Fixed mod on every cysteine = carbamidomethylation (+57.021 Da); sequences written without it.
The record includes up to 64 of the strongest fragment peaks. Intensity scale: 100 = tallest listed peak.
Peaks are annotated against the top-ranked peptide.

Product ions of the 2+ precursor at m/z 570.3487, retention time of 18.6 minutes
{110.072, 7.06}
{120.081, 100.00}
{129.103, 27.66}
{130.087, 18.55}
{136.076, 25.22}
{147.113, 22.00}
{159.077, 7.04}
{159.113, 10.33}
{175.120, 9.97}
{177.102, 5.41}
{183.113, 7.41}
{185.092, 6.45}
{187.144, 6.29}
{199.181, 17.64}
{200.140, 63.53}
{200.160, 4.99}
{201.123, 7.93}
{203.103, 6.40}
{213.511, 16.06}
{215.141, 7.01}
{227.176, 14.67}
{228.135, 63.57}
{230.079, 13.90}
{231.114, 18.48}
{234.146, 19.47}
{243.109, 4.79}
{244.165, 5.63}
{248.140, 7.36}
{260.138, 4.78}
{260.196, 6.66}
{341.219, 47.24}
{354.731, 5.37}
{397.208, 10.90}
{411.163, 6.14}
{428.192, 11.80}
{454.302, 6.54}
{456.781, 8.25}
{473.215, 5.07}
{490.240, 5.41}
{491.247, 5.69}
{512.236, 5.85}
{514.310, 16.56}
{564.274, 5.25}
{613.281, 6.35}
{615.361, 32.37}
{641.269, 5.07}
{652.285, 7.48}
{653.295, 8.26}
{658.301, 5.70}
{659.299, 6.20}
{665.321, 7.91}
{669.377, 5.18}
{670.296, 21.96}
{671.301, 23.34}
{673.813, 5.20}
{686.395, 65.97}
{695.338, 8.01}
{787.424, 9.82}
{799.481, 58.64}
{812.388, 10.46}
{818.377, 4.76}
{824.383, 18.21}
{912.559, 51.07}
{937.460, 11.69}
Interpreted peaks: 147.113 [y(1) +K] | 244.165 [y(2) +P] | 514.310 [y(5) +GGR] | 615.361 [y(6) +T] | 686.395 [y(7) +A] | 799.481 [y(8) +L] | 912.559 [y(9) +L] | 456.781 [y(9)^2+] | 228.135 [b(2) +NI] | 341.219 [b(3) +L] | 454.302 [b(4) +L] | 129.103 [y(1)-H2O] | 130.087 [y(1)-NH3] | 669.377 [y(7)-NH3] | 200.140 [a(2)] | 159.077 [TG internal] | 199.181 [IL-CO internal] | 227.176 [IL internal]
Proposed peptide: NILLATGGRPK - 99%
Formula: C50H90N16O14
Calculated monoisotopic mass: 1138.6822 Da
Error: +0.5 ppm
Matched intensity: 51%
Bonds covered: 7 of 10
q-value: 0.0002
From protein: thioredoxin-disulfide reductase (NADPH) (txnrd2.2, A0AB13A3F5)
Position in protein: 176-186
Protein's organism: Danio rerio

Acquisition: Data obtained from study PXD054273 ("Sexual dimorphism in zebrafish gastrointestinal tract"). This sample is of Danio rerio origin. Recorded for this sample: material: gastrointestinal tract. The digestion used trypsin. Run on Q Exactive HF, fragmented with HCD.